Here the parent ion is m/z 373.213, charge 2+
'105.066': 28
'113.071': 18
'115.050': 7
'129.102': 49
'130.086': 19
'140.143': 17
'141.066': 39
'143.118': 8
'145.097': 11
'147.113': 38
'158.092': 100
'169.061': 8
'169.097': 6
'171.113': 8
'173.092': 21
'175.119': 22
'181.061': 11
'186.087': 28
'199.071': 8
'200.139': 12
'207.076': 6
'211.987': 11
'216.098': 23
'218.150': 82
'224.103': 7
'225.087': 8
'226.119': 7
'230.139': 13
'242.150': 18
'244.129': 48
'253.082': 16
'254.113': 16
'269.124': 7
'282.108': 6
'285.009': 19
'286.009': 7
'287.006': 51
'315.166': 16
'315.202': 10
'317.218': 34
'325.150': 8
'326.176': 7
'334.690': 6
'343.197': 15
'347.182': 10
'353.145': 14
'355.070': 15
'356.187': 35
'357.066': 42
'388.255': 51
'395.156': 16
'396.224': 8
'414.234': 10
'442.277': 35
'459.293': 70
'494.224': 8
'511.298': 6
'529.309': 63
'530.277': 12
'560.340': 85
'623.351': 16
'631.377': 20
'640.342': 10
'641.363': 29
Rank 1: NATAAVAK - 99%
Modifications: none; Elemental formula: C31H56N10O11; Matched intensity: 49%; Backbone bonds with an ion: 7 of 7; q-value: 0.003; Cleavage: one end was not made by the enzyme; Residues the ladder does not order: none
Matched peaks:
ion	m/z
y1-H2O	129.10
y1-NH3	130.09
y1	147.11
a2	158.09
b2-NH3	169.06
b2	186.09
y2-H2O	200.14
y2	218.15
internal ATA-H2O	226.12
internal AAV	242.15
internal ATA	244.13
b3-H2O	269.12
internal ATAA	315.17
y3	317.22
internal TAAV	343.20
y4	388.26
y5	459.29
y6	560.34
y7	631.38

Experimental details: The protease used was trypsin. Spectra were acquired by HCD fragmentation.